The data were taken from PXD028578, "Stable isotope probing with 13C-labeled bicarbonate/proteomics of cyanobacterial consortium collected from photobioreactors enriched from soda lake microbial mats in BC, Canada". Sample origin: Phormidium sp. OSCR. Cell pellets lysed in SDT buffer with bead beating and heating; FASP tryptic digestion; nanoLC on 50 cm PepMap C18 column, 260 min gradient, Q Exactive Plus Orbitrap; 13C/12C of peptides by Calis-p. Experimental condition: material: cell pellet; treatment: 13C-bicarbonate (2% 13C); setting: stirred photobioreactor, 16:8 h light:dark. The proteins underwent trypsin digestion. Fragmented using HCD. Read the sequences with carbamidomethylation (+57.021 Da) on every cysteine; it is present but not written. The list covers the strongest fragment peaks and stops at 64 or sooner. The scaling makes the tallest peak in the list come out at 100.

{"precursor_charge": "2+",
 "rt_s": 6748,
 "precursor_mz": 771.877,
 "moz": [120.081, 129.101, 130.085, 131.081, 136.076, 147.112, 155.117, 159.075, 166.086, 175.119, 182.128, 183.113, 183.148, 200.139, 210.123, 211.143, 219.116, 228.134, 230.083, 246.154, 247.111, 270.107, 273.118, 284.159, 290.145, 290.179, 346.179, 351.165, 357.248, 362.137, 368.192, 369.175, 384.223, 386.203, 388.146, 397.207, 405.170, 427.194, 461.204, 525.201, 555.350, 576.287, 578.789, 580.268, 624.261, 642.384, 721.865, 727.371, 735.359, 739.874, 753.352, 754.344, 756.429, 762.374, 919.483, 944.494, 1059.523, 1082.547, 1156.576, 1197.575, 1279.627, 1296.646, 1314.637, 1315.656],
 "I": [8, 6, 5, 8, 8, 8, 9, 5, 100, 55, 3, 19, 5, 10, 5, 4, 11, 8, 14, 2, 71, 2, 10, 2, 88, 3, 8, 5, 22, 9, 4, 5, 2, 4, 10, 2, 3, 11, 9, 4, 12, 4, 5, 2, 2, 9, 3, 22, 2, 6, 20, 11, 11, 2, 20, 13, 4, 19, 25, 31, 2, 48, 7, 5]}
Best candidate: VM[+15.9949]VDYYNSPTPLK
Chance of being right: 99%
Modified residues: oxidation on M2
Chemical formula: C70H107N15O22S
Calculated mass: 1541.7436 Da
Intensity explained: 40%
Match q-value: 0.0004
Measured neutral mass: 1541.739 Da
Fragment ions: y1 147.11; y3 357.25; y5 555.35; y6 642.38; y7 756.43; y8 919.48; y9 1082.55; y10 1197.58; y11 1296.65; b2 247.11; b3 346.18; b4 461.20; b5 624.26; y1-H2O 129.10; y1-NH3 130.09; y11-NH3 1279.63; b2-CH4SO 183.11; b4-CH4SO 397.21; a2 219.12; precursor-CH4SO++ 739.87; internal-M[+15.9949]VD 362.14; internal-M[+15.9949]VDY 525.20; Y immonium 136.08